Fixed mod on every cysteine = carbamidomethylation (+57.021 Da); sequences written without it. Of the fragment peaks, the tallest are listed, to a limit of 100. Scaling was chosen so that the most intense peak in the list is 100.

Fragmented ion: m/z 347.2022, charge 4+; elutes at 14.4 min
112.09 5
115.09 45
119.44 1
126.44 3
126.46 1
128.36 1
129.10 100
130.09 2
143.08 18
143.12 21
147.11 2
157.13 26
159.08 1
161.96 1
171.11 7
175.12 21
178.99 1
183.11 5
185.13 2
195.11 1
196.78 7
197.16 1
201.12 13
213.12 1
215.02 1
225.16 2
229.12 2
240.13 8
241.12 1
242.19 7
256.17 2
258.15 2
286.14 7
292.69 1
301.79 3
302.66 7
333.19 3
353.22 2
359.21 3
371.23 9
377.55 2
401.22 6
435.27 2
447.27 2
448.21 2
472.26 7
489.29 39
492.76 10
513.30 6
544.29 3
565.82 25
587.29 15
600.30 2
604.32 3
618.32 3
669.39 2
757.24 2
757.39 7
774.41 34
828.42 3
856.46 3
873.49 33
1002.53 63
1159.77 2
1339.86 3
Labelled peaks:
175.12: y1 +R
489.29: y4 +ASR
604.32: y5 +D
302.66: y5²⁺
359.21: y6²⁺ +L
774.41: y7 +G
873.49: y8 +V
1002.53: y9 +E
565.82: y10²⁺ +K
377.55: y10³⁺
143.08: b2 +AA
256.17: b3 +L
513.30: b5 +KE
669.39: b7 +VG
401.22: y3-NH3
472.26: y4-NH3
587.29: y5-NH3
757.39: y7-NH3
856.46: y8-NH3
492.76: y9-H2O²⁺
115.09: a2
143.12: int GL-CO
157.13: int AL-CO
159.08: int AS
171.11: int GL
185.13: int AL
201.12: int EV-CO
229.12: int EV
240.13: int KE-H2O
242.19: int LK
258.15: int KE
286.14: int EVG
353.22: int LKE-H2O
371.23: int LKE
112.09: R-NH3 immonium
Top hit: AALKEVGLDASRR
Probability: 99%
Alternative assignments: none
PTMs: none
Molecular formula: C58H104N20O19
Precursor mass error: +0.7 ppm
Protein match: Fimbrin (SMACR_06170, A0A8S8ZRL9)
Species: Sordaria macrospora
Order not fixed by the main ion series: A10-R12

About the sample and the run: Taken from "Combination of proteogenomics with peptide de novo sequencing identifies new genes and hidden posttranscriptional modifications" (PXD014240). Sample from Sordaria macrospora. Proteins were cut into peptides with trypsin.